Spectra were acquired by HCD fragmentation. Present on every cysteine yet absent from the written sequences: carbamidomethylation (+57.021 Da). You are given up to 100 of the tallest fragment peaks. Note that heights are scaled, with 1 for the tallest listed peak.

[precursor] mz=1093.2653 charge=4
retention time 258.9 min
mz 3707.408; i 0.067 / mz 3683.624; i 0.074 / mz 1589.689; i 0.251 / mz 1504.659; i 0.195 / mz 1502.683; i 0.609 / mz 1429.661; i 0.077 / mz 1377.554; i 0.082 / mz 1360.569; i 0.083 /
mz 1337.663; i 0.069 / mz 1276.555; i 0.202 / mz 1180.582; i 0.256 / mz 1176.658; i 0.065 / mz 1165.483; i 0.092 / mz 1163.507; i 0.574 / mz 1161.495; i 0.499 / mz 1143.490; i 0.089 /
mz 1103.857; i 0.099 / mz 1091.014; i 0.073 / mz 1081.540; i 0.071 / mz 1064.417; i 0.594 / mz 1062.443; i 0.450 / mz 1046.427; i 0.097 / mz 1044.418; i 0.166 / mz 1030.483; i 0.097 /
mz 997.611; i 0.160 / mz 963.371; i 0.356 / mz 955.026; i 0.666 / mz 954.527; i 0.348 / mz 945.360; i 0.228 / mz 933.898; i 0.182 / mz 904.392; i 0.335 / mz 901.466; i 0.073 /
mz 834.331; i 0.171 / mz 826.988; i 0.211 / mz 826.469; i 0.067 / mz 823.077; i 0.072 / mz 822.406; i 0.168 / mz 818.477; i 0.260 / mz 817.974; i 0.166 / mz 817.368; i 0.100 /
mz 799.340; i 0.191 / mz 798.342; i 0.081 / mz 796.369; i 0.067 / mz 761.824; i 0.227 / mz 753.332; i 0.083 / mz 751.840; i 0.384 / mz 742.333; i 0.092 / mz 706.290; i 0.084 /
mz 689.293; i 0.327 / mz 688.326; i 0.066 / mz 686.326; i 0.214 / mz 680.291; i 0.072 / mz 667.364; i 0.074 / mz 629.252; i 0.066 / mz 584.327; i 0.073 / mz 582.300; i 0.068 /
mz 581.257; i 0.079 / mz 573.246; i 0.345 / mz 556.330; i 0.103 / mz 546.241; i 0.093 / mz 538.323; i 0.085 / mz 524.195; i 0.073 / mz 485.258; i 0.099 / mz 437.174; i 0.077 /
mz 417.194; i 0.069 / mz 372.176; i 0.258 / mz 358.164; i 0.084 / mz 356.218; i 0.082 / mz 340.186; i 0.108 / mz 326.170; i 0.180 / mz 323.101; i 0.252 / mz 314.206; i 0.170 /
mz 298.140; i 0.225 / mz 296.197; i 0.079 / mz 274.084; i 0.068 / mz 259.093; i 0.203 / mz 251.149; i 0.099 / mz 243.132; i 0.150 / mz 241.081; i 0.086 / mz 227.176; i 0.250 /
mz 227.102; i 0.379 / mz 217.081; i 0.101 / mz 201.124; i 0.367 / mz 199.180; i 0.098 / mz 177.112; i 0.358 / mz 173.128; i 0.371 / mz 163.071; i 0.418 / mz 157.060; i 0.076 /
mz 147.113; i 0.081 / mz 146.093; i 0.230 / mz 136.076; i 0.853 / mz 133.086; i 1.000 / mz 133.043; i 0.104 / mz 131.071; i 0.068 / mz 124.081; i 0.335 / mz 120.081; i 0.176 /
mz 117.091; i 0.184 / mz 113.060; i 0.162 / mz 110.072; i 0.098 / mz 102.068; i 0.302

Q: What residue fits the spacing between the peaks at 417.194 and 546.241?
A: That is a gap of 129.047, so it matches glutamate (E) (residue mass 129.043).

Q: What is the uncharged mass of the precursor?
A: The value is 4369.032 Da, the product of (m/z − 1.00728) and 4.

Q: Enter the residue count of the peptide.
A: Its length is 39 residues.

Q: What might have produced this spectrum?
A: SLSEECQEVVDTYGSSILSILLEEVSPELVCSMLHLCSG
How sure: 99%

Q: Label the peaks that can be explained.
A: 110.072: imm(H), 133.043: imm(C(cam)), 136.076: imm(Y), 163.071: y2, 173.128: a2, 199.180: int. IL-CO, 201.124: b2, 217.081: int. SE, 227.102: int. PE, 227.176: int. IL, 241.081: int. EE-H2O, 243.132: int. LE, 251.149: int. LH, 259.093: int. EE, 296.197: int. SIL-H2O, 314.206: int. SIL, 323.101: y3, 340.186: int. PEL, 356.218: int. LLE, 372.176: int. LEE, 417.194: b4, 485.258: int. LLEE, 546.241: b5, 573.246: y5, 686.326: y6, 751.840: y13(2+), 817.368: y7, 834.331: b7, 904.392: y8, 945.360: b8-H2O, 963.371: b8, 1030.483: y18(2+), 1044.418: b9-H2O, 1046.427: y9-H2O, 1062.443: b9, 1064.417: y9, 1143.490: b10-H2O, 1161.495: b10, 1163.507: y10, 1276.555: b11, 1360.569: b12-NH3, 1502.683: y13, 1589.689: y14

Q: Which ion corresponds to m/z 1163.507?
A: The ion y10 gives the peak at m/z 1163.507; it corresponds to the last 10 residues (VCSMLHLCSG), charge 1+.

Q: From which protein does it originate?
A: Prosaposin (PSAP, P07602), residues 352 to 390.